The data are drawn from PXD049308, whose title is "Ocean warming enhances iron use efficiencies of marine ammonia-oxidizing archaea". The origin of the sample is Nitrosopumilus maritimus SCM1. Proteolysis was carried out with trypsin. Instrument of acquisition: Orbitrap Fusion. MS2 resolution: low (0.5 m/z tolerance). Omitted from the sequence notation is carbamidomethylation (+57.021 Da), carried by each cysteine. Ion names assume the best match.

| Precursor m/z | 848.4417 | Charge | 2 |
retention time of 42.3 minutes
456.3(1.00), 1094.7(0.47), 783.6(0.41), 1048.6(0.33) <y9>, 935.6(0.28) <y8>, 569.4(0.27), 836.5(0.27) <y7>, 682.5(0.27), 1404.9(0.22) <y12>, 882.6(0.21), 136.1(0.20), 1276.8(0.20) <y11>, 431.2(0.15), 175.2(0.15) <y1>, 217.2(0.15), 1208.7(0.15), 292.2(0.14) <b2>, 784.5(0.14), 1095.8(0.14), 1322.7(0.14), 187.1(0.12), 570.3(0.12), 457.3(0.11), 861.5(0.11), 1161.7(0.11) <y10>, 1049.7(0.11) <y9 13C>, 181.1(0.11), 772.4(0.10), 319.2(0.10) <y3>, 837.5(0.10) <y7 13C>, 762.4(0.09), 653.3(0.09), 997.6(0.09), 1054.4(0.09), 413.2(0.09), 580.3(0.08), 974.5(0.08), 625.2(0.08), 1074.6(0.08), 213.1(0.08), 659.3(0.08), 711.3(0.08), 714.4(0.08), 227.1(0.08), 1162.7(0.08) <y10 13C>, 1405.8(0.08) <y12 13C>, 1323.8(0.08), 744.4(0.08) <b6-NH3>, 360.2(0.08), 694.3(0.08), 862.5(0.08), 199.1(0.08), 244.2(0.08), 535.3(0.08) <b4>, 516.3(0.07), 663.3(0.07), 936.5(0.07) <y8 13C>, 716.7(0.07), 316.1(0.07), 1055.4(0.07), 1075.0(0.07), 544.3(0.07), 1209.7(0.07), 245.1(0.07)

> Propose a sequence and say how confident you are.
YQQDILVEQFISGR [99%]

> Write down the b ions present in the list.
b2 and b4.

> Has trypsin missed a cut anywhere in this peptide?
Zero.

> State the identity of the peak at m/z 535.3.
That's b4 at m/z 535.3, in other words the first 4 residues (YQQD), charge 1+.